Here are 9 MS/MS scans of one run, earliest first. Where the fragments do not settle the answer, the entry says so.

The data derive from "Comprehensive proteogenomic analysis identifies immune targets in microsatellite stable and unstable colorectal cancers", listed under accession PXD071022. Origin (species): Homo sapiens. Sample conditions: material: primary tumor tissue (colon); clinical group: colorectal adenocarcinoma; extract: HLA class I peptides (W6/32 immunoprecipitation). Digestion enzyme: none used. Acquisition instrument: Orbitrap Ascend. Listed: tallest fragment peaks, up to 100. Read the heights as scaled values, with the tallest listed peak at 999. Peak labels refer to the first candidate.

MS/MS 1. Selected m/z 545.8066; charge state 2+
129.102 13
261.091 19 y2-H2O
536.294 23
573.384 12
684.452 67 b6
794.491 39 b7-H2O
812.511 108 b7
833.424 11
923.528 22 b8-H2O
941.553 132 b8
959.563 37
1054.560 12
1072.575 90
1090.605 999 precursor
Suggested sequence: RKALSKQEM 0.90

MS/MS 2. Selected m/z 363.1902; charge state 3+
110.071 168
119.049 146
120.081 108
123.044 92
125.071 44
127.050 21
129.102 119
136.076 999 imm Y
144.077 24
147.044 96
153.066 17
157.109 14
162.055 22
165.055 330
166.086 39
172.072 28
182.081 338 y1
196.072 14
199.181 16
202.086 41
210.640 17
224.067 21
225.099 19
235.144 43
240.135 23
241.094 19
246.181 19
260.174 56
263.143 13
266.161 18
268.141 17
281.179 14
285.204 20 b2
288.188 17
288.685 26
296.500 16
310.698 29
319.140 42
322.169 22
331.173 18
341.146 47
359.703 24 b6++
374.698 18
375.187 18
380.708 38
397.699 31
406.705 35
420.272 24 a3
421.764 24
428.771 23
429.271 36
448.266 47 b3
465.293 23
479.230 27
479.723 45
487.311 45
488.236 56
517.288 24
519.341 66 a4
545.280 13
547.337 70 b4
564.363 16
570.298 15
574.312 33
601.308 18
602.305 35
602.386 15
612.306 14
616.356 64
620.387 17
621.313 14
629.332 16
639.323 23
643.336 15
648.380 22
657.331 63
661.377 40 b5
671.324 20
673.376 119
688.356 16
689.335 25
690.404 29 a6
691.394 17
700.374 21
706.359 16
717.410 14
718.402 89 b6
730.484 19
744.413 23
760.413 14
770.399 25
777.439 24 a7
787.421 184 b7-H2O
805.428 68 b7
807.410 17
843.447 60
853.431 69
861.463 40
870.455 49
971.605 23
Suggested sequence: RKYVNGSTY 0.99

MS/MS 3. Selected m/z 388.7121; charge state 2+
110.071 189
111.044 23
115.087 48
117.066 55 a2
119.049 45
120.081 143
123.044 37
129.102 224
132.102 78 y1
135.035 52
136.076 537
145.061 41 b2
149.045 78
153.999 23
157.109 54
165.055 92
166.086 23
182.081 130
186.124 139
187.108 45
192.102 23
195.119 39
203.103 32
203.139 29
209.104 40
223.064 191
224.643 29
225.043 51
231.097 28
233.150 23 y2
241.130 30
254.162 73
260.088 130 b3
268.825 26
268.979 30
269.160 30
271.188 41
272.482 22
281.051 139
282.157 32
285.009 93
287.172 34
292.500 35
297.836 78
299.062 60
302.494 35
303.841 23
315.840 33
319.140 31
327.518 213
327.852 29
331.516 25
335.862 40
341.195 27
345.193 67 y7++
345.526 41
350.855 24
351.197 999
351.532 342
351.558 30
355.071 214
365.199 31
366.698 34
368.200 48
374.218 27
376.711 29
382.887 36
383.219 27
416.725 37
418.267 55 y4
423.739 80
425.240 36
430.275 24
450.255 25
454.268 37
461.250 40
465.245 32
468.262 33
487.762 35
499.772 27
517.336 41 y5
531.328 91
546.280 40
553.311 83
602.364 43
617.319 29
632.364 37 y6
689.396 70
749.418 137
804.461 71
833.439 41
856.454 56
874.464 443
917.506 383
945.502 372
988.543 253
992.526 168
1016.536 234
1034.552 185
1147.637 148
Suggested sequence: SGDVGKTL 0.90

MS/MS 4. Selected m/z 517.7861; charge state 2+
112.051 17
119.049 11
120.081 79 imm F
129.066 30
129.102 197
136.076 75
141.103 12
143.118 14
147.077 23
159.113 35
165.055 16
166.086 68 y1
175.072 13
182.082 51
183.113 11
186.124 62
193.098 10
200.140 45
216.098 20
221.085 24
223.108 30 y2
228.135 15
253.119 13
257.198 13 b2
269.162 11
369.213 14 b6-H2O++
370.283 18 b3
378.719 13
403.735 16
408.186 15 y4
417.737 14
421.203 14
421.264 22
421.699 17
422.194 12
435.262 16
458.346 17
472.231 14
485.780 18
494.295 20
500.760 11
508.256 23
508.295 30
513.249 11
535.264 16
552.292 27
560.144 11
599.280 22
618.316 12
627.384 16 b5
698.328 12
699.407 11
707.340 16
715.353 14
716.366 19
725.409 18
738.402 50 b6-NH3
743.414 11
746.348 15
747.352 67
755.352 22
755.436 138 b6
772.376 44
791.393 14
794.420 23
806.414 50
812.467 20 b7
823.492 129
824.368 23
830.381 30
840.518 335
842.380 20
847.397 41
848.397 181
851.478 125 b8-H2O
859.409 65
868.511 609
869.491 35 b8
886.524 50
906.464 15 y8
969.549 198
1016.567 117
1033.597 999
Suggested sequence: KKIEQQGGF 0.90

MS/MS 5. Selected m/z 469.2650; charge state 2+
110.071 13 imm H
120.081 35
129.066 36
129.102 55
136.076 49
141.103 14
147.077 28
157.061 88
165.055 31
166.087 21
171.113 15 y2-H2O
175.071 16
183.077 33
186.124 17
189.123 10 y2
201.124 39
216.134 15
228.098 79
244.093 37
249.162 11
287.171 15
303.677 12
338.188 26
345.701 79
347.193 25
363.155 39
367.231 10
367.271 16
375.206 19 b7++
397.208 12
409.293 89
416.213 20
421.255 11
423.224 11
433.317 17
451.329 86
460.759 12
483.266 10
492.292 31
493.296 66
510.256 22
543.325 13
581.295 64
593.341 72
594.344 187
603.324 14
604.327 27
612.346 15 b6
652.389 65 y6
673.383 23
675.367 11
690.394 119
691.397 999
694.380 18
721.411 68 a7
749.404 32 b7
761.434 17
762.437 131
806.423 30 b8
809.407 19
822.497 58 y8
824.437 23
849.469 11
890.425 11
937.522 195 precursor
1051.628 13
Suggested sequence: DGIARVHGL 0.90
Looks chimeric with: SSAPTARVF (2+, m/z 468.25): y1 (166.087); b2 (175.071); y3 (421.255); y4 (492.292); y5 (593.341); y6 (690.394); y7 (761.434)

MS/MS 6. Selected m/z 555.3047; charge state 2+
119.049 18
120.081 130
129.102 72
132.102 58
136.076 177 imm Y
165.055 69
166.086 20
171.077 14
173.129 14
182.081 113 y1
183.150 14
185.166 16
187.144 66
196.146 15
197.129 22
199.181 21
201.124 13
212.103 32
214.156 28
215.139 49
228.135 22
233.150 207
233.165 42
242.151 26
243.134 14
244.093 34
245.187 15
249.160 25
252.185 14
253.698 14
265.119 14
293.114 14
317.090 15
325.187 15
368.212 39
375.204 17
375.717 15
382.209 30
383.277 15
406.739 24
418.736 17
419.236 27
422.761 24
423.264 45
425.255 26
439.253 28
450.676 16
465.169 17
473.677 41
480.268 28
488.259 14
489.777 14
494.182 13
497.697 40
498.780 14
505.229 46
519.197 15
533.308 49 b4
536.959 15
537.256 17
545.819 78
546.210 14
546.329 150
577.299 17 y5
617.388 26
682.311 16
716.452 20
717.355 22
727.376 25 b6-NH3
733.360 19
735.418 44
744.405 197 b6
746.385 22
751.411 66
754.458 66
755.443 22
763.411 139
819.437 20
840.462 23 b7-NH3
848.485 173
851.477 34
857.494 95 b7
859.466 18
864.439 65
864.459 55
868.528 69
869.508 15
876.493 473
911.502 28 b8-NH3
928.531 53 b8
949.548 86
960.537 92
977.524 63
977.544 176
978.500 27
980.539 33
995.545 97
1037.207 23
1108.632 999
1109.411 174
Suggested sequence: KQYLPNIAY 0.65

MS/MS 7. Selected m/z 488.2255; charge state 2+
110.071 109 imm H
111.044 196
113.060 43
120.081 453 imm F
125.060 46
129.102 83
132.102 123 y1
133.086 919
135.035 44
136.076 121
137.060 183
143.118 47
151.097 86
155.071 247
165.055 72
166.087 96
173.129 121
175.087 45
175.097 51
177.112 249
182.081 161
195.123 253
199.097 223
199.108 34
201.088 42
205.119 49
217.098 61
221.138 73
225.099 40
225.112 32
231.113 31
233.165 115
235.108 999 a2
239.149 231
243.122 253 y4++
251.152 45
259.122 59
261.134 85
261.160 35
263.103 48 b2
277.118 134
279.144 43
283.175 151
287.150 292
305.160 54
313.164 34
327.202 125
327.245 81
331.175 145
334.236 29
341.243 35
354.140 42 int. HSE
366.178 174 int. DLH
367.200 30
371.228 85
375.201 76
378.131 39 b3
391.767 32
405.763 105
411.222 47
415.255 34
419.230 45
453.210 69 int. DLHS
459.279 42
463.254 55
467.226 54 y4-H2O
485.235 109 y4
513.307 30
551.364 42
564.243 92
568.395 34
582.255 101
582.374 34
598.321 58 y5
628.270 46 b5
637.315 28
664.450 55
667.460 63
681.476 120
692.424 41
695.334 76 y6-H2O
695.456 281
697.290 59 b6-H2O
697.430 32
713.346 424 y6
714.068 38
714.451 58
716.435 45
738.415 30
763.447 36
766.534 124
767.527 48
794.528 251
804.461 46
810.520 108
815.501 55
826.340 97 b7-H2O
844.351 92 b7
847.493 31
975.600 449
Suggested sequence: DFDLHSEL 0.85

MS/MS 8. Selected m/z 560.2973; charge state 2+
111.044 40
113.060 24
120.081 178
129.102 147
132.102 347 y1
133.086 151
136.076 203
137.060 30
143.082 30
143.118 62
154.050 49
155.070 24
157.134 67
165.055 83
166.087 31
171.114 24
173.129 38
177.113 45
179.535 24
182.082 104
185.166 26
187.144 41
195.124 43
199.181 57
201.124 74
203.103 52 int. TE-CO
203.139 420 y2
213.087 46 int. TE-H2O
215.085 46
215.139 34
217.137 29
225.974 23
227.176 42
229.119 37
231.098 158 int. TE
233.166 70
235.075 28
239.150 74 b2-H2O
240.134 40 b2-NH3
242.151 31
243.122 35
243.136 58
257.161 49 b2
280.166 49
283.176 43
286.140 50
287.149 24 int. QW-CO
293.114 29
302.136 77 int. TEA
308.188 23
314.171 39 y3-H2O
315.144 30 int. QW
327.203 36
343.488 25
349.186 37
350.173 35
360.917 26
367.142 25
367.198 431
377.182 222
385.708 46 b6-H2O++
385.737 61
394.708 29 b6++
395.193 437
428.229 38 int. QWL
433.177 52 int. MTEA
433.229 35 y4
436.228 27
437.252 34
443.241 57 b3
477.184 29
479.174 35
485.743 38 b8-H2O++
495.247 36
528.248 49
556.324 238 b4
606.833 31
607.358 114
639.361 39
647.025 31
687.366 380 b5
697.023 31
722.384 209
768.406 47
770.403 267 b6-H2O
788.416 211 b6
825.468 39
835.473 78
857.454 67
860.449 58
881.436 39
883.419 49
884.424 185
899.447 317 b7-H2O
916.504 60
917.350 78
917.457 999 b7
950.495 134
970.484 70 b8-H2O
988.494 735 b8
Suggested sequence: KQWLMTEAL 0.99

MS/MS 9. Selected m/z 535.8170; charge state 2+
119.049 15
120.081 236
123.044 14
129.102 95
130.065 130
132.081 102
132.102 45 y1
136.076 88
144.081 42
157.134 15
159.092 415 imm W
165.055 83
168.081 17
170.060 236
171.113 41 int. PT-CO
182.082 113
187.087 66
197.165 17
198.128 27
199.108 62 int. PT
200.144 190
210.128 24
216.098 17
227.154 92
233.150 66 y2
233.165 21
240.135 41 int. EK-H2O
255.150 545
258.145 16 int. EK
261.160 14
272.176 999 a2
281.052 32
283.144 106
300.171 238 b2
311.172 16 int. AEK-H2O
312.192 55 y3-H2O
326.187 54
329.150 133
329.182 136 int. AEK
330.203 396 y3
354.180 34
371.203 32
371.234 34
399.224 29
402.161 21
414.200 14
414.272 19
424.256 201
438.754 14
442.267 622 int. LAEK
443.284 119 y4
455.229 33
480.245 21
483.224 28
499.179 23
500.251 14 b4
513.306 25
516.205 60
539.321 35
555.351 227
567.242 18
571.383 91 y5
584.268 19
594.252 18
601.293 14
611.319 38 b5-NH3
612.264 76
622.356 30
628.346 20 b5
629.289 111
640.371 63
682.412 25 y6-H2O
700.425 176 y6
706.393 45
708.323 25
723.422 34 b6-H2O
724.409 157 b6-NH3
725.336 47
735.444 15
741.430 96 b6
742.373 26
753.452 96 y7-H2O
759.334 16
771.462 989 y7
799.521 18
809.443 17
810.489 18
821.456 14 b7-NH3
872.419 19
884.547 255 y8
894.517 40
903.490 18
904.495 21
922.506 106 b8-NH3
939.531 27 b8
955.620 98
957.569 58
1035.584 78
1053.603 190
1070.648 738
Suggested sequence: WLAEKLPTL 0.99